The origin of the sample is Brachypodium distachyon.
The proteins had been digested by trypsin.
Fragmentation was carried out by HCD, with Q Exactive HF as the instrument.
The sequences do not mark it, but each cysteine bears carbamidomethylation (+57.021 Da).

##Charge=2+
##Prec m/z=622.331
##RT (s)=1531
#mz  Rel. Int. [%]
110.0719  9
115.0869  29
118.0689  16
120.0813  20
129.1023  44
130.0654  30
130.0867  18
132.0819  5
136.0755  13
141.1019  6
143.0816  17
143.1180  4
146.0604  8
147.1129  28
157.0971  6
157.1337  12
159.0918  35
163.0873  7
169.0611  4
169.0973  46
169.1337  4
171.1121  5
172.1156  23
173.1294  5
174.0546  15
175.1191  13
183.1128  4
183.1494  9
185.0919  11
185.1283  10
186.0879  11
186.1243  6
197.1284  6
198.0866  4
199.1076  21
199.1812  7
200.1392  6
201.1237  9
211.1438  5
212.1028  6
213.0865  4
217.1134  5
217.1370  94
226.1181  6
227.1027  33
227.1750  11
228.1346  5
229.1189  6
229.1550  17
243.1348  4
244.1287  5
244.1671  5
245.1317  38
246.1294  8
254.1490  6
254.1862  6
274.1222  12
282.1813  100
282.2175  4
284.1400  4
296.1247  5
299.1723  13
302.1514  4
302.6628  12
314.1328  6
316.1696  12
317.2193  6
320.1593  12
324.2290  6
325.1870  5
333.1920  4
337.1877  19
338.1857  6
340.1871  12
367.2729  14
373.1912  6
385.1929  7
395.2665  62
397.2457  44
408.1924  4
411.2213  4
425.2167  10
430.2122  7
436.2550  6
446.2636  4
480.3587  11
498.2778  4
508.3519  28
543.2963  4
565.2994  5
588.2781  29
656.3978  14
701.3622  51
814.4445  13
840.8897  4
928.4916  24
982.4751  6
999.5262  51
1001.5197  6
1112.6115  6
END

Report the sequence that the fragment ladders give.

In neutral form, the 2+ precursor at m/z 622.331 has a mass of 1242.647 Da.

y series | from C-terminus | start H2O + H+ (19.018):
y1 175.1191: +156.1013 = R
y2 338.1857: +163.0666 = Y
y3 425.2167: +87.0310 = S
y4 588.2781: +163.0614 = Y
y5 701.3622: +113.0841 = L/I
y6 814.4445: +113.0823 = L/I
y7 928.4916: +114.0471 = N
y8 999.5262: +71.0346 = A
y9 1112.6115: +113.0853 = L/I
Intact peptide (MH+) less the final y ion: 131.04 = M

Series: b; read from: N-terminus; start: a proton (1.007):
b2 245.1317: +244.1244 = maybe F + P, or L/I + M; order not shown
b3 316.1696: +71.0379 = A
b4 430.2122: +114.0426 = N
b5 543.2963: +113.0841 = L/I

MLANILYSYR, calculated mass 1242.643 Da, is the peptide that was matched. The masses do not tell L from I, so that choice is not read from the ladders.

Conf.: secure
Fragment matches: 175.12 -> y1 | 338.19 -> y2 | 425.22 -> y3 | 588.28 -> y4 | 701.36 -> y5 | 814.44 -> y6 | 928.49 -> y7 | 999.53 -> y8 | 1112.61 -> y9 | 245.13 -> b2 | 316.17 -> b3 | 430.21 -> b4 | 543.30 -> b5 | 408.19 -> y3-NH3 | 217.14 -> a2 | 299.17 -> int. LAN | 136.08 -> imm Y